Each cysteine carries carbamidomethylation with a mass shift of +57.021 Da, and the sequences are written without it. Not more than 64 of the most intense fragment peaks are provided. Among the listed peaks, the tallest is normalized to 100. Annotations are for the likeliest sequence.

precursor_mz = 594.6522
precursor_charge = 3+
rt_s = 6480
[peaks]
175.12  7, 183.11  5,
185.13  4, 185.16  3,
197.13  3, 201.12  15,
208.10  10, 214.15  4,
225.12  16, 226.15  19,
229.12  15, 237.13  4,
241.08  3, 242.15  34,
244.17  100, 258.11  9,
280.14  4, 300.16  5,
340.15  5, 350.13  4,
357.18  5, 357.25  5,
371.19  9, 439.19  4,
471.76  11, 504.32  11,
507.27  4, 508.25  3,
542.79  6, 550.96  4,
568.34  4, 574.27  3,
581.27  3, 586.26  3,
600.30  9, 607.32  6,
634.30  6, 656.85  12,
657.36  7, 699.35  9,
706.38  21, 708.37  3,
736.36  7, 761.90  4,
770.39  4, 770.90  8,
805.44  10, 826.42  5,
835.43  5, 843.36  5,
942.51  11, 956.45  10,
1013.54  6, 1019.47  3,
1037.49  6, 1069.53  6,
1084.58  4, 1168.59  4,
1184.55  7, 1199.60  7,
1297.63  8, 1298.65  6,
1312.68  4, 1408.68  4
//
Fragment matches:
mz,ion
244.17,y2
357.25,y3
504.32,y4
706.38,y6
805.44,y7
942.51,y8
471.76,y8++
1013.54,y9
507.27,y9++
1084.58,y10
542.79,y10++
1199.60,y11
600.30,y11++
1312.68,y12
656.85,y12++
770.90,y14++
242.15,b2
371.19,b3
226.15,y2-H2O
761.90,y14-H2O++
826.42,y15-NH3++
225.12,b2-NH3
1408.68,b13-NH3
214.15,a2
201.12,internal-EV-CO
229.12,internal-EV
237.13,internal-HV
258.11,internal-QE
280.14,internal-AAH
300.16,internal-LDA
350.13,internal-SDF
357.18,internal-QEV
Ranking: {"LQEVLDAAHVSDFLPK": "high, 99%"}
Modifications: none
Elemental formula: C81H128N20O25
Monoisotopic mass: 1780.9359 Da
Precursor error: -0.7 ppm
Explained intensity: 70%
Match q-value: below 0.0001
Species: Ruegeria pomeroyi
Residues whose order the peaks leave open: L1-Q2, S11-D12, P15-K16

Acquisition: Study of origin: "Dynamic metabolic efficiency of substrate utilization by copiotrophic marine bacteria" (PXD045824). Organisms in this study: Alteromonas macleodii and Ruegeria pomeroyi DSS-3. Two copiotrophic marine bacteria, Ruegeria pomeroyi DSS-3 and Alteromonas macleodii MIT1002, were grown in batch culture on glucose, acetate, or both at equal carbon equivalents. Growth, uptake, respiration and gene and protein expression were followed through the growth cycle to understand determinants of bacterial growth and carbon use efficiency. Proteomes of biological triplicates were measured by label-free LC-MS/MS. Sample details: strain: DSS-3; material: cells; medium: acetate. Digested with trypsin. MS instrument: Orbitrap Fusion.